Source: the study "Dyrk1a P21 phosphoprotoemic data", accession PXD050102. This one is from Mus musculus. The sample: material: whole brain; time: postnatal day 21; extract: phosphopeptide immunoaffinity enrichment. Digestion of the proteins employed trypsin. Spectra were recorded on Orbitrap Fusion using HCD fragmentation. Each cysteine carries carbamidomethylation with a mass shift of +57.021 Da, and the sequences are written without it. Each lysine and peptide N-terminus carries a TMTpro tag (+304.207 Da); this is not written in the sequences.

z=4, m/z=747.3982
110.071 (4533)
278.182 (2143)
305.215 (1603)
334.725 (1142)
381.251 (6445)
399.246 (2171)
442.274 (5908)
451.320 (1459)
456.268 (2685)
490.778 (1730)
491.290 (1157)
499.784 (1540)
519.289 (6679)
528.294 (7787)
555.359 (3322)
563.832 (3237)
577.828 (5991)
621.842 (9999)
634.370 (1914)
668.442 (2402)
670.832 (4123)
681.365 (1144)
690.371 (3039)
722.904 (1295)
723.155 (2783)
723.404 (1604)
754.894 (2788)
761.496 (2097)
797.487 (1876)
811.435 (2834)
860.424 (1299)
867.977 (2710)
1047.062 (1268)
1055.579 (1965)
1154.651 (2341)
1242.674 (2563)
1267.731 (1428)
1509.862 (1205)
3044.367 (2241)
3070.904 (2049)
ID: HILEGGSGVIIEHPGEES[Phospho]PGRK (confidence 0.99)
Mods: phosphorylation on S18
Formula: C115[13C]14H211N32[15N]4O42P
Theoretical neutral mass: 2985.5570 Da
Residues whose order the peaks leave open: I11-E12, P14-S18, P19-R21
Assigned peaks:
110.071 imm(H)
278.182 b(2)++
305.215 whole tag
334.725 b(3)++
381.251 y(4)++
399.246 b(4)++
442.274 b(1)
451.320 y(1)
456.268 b(6)++
490.778 b(7)-H2O++
499.784 b(7)++
519.289 b(8)-H2O++
528.294 b(8)++
555.359 b(2)
577.828 b(9)++
621.842 y(9)-H3PO4++
634.370 b(10)++
668.442 b(3)
670.832 y(9)++
690.371 y(10)-H3PO4++
722.904 p-H3PO4++++
723.155 p-H3PO4++++ iso1
723.404 p-H3PO4++++ iso2
754.894 y(11)-H3PO4++
761.496 y(4)
797.487 b(4)
811.435 y(12)-H3PO4++
860.424 y(12)++
867.977 y(13)-H3PO4++
1055.579 b(8)
1154.651 b(9)
1242.674 y(9)-H3PO4
1267.731 b(10)
1509.862 b(12)